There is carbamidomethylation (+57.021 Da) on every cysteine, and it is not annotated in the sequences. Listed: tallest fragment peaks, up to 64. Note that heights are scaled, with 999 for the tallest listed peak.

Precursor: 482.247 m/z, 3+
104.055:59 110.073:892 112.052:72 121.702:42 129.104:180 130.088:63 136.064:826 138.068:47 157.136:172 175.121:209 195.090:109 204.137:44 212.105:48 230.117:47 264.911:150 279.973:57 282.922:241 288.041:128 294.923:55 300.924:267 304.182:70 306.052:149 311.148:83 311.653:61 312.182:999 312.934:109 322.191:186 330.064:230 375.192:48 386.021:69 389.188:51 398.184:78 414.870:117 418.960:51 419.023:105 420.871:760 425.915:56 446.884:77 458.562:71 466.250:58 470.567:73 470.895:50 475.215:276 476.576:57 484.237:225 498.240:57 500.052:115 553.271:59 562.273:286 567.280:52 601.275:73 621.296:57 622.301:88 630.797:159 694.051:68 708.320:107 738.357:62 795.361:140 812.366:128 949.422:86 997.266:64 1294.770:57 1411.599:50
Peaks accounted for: y1 +R at 175.121 | y2 +H at 312.182 | y4 +GD at 484.237 | y5 +H at 621.296 | y5^2 at 311.148 | y6 +S at 708.320 | y7 +S at 795.361 | y7^2 at 398.184 | y9^2 +TV at 498.240 | y11^2 +GA at 562.273 | y12^2 +H at 630.797 | y12^3 at 420.871 | b3 +ALH at 322.191 | b12^2 at 567.280 | y11-H2O^2 at 553.271 | b3-H2O at 304.182 | a2 at 157.136 | precursor-NH3^3 at 476.576 | int. GAT-H2O at 212.105 | int. GAT at 230.117 | int. TVSS at 375.192 | imm H at 110.073
Putative IDs: {"ALHGATVSSHGDHR": "99%"}
Elemental formula: C59H93N23O20
Intensity explained: 50%
Termini: one end was not made by the enzyme

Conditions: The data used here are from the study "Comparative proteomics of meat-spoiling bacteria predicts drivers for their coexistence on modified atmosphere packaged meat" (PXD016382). Digested with trypsin. The peptide ions were fragmented by HCD; the mass spectrometer was Q Exactive HF-X.